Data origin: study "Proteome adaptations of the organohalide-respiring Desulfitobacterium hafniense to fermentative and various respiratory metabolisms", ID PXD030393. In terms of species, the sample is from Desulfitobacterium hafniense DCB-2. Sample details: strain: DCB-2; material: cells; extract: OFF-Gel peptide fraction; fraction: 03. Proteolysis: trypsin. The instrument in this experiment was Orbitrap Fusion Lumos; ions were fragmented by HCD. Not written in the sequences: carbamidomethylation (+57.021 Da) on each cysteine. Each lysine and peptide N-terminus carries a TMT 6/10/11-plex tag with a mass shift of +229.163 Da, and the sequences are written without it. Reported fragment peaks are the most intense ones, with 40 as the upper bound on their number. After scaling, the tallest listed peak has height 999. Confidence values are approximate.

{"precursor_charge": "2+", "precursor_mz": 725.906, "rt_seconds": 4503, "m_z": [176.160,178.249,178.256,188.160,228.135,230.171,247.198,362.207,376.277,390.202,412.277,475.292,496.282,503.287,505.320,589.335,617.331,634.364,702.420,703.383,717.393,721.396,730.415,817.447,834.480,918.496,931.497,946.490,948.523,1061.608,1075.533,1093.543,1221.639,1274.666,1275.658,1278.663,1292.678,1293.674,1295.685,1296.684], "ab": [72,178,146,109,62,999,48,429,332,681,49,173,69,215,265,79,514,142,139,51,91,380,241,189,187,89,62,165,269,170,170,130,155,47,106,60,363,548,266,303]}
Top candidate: CINLSEEK 99%
Modified residues: only the fixed ones
Calculated mass: 1449.7903 Da
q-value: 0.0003
Source protein: Phosphoenolpyruvate carboxykinase (ATP) (pckA, B8FZX0)
Position in protein: 260-267
Protein's organism: Desulfitobacterium hafniense
Order taken from the database: none
Annotated peaks:
376.28,y1
505.32,y2
634.36,y3
721.40,y4
834.48,y5
948.52,y6
1061.61,y7
390.20,b1
503.29,b2
617.33,b3
730.42,b4
817.45,b5
946.49,b6
1075.53,b7
703.38,y4-H2O
931.50,y6-NH3
362.21,a1
475.29,a2
589.34,a3
702.42,a4
918.50,a6
717.39,precursor-NH3++
228.14,internal IN
230.17,intact tag